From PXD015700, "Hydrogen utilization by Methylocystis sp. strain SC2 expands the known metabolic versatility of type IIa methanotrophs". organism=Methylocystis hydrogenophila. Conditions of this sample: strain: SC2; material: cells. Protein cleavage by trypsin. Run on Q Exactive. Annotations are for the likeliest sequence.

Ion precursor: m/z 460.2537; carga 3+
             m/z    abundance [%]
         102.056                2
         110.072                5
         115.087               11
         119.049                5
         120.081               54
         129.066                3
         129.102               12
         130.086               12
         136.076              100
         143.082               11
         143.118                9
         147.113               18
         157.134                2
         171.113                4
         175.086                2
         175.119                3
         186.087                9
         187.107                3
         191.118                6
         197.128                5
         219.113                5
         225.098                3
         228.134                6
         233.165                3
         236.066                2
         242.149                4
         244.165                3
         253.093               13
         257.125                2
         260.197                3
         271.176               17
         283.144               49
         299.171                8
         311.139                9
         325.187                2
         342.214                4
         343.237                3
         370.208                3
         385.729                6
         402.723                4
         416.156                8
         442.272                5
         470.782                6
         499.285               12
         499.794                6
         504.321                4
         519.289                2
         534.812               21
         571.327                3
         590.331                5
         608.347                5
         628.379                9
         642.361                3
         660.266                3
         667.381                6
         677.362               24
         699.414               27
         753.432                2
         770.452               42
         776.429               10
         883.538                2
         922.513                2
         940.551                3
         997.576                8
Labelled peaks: 147.113: y1; 343.237: y3; 628.379: y5; 699.414: y6; 770.452: y7; 385.729: y7++; 883.538: y8; 442.272: y8++; 940.551: y9; 470.782: y9++; 997.576: y10; 534.812: y11++; 608.347: y12++; 311.139: b2; 129.102: y1-H2O; 130.086: y1-NH3; 753.432: y7-NH3; 283.144: a2; 115.087: int. AA-CO; 129.066: int. AG; 143.082: int. AA; 143.118: int. GL-CO; 171.113: int. GL; 186.087: int. AGG; 191.118: int. FA-CO; 197.128: int. PV; 219.113: int. FA; 228.134: int. GGL; 242.149: int. GLA; 299.171: int. AGGL; 102.056: imm(E); 120.081: imm(F); 136.076: imm(Y)
ID: YFAGGLAAERPVK (0.99)
Modified residues: none; Precursor mass error: -0.9 ppm; Matched intensity: 74%; Bonds covered: 10 of 12; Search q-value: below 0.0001